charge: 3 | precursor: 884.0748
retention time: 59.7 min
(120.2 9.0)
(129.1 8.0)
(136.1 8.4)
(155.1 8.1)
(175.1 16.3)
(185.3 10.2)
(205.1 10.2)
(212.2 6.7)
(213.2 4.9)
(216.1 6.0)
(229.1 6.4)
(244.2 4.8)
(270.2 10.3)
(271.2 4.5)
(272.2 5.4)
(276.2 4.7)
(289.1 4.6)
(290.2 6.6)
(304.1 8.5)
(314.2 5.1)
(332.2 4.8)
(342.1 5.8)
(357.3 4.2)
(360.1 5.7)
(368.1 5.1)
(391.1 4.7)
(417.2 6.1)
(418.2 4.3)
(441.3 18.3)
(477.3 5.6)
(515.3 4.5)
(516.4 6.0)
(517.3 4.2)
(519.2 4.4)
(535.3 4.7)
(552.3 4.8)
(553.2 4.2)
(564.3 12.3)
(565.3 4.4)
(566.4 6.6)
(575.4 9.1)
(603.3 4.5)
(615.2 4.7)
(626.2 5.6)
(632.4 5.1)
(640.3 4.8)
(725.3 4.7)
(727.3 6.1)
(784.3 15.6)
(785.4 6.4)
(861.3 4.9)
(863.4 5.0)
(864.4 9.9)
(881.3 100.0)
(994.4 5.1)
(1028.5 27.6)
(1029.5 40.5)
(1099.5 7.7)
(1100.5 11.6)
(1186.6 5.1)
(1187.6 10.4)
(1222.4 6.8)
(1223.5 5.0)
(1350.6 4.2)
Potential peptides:
  M(ox)KDQLSNSQTFMGGNIPGYSSTNR with an M+1 precursor | 90%
Elemental formula: C109H173N33O40S2; Calculated monoisotopic mass: 2648.1959 Da; Intensity explained: 52%; Neutral mass: 2649.203 Da (M+1 peak); Residues whose order the peaks leave open: M1-K2, S8-T10, F11-M12, G13-N15, S21-T22
Assignments: 120.2 is imm(F), 136.1 is imm(Y), 175.1 is y1+, 272.2 is y2-NH3+, 276.2 is b2+, 289.1 is y2+, 360.1 is b6++, 391.1 is b3+, 417.2 is b7++, 441.3 is y8++, 477.3 is y4+, 519.2 is b4+, 564.3 is y5+, 565.3 is y5+ iso1, 575.4 is b10++, 615.2 is b5-NH3+, 632.4 is b5+, 727.3 is y6+, 784.3 is y7+, 785.4 is y7+ iso1, 863.4 is y8-H2O+, 864.4 is y8-NH3+, 881.3 is y8+, 994.4 is y9+, 1187.6 is y22++, 1222.4 is y12+, 1223.5 is y12+ iso1

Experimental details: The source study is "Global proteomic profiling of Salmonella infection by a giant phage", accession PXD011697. Sample: Salmonella phage SPN3US. Sample details: material: cells; medium: M9CA medium with glucose. Enzyme used for proteolysis: trypsin. Run on Orbitrap Fusion Lumos. MS2 resolution: low (0.5 m/z tolerance).